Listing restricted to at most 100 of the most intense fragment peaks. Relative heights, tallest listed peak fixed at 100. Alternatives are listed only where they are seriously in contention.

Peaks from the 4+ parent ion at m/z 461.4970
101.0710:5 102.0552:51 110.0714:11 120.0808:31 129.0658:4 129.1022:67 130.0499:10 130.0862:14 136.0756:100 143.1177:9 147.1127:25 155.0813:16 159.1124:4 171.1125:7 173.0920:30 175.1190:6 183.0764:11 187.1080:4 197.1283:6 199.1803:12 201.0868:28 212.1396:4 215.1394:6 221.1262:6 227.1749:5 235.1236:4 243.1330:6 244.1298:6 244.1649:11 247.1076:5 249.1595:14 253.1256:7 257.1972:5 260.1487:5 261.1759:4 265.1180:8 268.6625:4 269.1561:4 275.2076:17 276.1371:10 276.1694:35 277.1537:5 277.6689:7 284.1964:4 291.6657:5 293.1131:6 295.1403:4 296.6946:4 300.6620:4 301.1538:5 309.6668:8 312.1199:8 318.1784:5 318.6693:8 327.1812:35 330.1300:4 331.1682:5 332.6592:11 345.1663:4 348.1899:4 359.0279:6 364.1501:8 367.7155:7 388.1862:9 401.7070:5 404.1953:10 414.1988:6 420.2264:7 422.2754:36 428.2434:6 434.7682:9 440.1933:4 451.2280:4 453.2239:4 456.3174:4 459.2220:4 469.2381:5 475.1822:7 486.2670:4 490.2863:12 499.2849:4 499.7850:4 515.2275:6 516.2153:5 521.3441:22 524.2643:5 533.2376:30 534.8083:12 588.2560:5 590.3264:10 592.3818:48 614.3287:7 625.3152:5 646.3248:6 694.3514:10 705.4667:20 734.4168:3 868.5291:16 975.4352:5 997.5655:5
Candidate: M(ox)KQELEAEYLAVFKK [0.99]
Modified residues: oxidation on M1 | Matched intensity: 71% | Bond coverage: 13 of 14 | Protein: Sorting nexin-5 (SNX5, Q9Y5X3) | Protein positions: 124-138
Annotated peaks: 101.0710 imm(Q), 102.0552 imm(E), 120.0808 imm(F), 129.1022 y(1)-H2O+, 130.0862 y(1)-NH3+, 136.0756 imm(Y), 143.1177 internal AV-CO, 147.1127 y(1)+, 171.1125 internal AV, 173.0920 internal EA-CO, 183.0764 internal EA-H2O, 201.0868 internal EA, 212.1396 b(2)-CH4SO+, 215.1394 internal EL-CO, 243.1330 internal EL, 249.1595 internal YL-CO, 257.1972 y(2)-H2O+, 261.1759 y(4)++, 265.1180 internal EY-CO, 275.2076 y(2)+, 276.1371 b(2)+, 276.1694 internal FK, 277.1537 internal YL, 284.1964 internal LAV, 293.1131 internal EY, 296.6946 y(5)++, 312.1199 internal EAE-H2O, 318.1784 internal AVF, 330.1300 internal EAE, 348.1899 internal YLA, 364.1501 internal AEY, 388.1862 b(6)++, 404.1953 b(3)+, 422.2754 y(3)+, 434.7682 y(7)++, 469.2381 b(4)-CH4SO+, 490.2863 y(8)-H2O++, 499.2849 y(8)++, 499.7850 y(8)++ iso1, 515.2275 b(4)-H2O+, 516.2153 b(4)-NH3+, 521.3441 y(4)+, 533.2376 b(4)+, 534.8083 y(9)++, 590.3264 y(10)-H2O++, 592.3818 y(5)+, 646.3248 b(5)+, 705.4667 y(6)+, 868.5291 y(7)+, 975.4352 b(8)+, 997.5655 y(8)+

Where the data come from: In terms of species, the sample is from Homo sapiens. Experimental condition: strain: primary erythroid progenitor (CFU-E) cells; material: whole cell lysate; clinical group: healthy donor; treatment: unstimulated, growth factor deprived; method: label-free LC-MS/MS, Q Exactive. Proteins were cut into peptides with trypsin. Precursor fragmentation: HCD.